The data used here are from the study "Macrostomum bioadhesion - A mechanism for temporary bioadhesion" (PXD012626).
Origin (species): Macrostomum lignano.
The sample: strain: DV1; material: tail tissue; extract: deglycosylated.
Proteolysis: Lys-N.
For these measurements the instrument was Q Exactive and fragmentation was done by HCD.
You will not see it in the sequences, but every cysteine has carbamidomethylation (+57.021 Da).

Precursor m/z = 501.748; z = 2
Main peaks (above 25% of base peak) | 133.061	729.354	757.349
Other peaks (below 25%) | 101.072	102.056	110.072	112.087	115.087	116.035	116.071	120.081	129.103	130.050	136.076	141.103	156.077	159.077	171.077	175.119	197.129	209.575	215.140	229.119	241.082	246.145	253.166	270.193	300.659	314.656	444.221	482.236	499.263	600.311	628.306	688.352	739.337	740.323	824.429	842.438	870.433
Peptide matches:
* IRNDEELN | 0.99
Modifications: none
Chemical formula: C40H67N13O17
Calculated mass: 1001.4778 Da
Bonds covered: 5 of 7
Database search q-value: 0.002
Measured neutral mass: 1001.481 Da
Termini: one end was not made by the enzyme
Order taken from the database: I1-R2, N3-D4
Annotated peaks: immonium E at 102.056, immonium R-NH3 at 112.087, y_1-NH3 at 116.035, y_1 at 133.061, y_2-NH3 at 229.119, y_2 at 246.145, b_2-NH3 at 253.166, b_2 at 270.193, b_5^2 at 314.656, b_4-NH3 at 482.236, b_4 at 499.263, a_5 at 600.311, b_5 at 628.306, a_6 at 729.354, b_6-H2O at 739.337, b_6-NH3 at 740.323, b_6 at 757.349, a_7 at 842.438, b_7 at 870.433